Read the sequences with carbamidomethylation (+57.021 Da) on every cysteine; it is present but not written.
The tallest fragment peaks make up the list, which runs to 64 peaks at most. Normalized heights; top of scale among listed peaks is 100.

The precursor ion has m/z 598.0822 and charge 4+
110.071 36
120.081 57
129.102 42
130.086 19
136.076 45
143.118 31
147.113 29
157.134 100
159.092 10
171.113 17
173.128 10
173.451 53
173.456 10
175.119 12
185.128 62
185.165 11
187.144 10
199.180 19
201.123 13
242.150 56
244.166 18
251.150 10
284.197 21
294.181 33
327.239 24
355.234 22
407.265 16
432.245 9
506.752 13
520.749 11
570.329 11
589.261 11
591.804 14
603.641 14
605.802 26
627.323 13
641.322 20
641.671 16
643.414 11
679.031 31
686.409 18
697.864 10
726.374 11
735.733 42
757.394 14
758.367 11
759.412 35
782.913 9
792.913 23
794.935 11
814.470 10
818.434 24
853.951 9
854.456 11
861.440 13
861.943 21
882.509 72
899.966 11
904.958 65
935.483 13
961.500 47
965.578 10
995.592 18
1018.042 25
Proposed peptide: IAGIIISHAHEDHIGALAYLFK
Confidence in the match: firm, 99%
Theoretical neutral mass: 2388.2954 Da
Mass error: +1.8 ppm
Share of listed intensity explained: 74%
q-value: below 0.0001
Source protein: Ribonuclease J (rnj, A0AA86DYG5)
Location: 137-158
Observed mass: 2388.300 Da
What each peak is: 110.071 immonium H | 120.081 immonium F | 129.102 y1-H2O | 130.086 y1-NH3 | 136.076 immonium Y | 143.118 internal GI-CO | 147.113 y1 | 157.134 a2 | 171.113 internal GI | 173.128 internal IS-CO | 185.128 b2 | 201.123 internal IS | 242.150 b3 | 251.150 internal HI | 284.197 internal GII | 294.181 y2 | 327.239 a4 | 355.234 b4 | 407.265 y3 | 570.329 y4 | 603.641 y16^3+ | 679.031 y18^3+ | 697.864 b13^2+ | 735.733 y20^3+ | 757.394 y13^2+ | 759.412 y21^3+ | 782.913 b15^2+ | 792.913 y14^2+ | 818.434 b16^2+ | 861.440 y15^2+ | 861.943 y15^2+ 13C | 882.509 y8 | 904.958 y16^2+ | 961.500 y17^2+ | 995.592 y9 | 1018.042 y18^2+

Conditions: Species listed for the study: Sulfurospirillum multivorans and Sulfurospirillum cavolei NBRC 109482. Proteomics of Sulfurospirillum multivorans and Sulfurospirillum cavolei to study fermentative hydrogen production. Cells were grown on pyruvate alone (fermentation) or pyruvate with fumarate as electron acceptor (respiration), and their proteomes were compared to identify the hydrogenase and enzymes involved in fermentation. Sample details: material: cells; extract: crude extract, short SDS gel cleanup. Proteolytic enzyme: trypsin. Fragmentation: HCD; instrument: Orbitrap Fusion.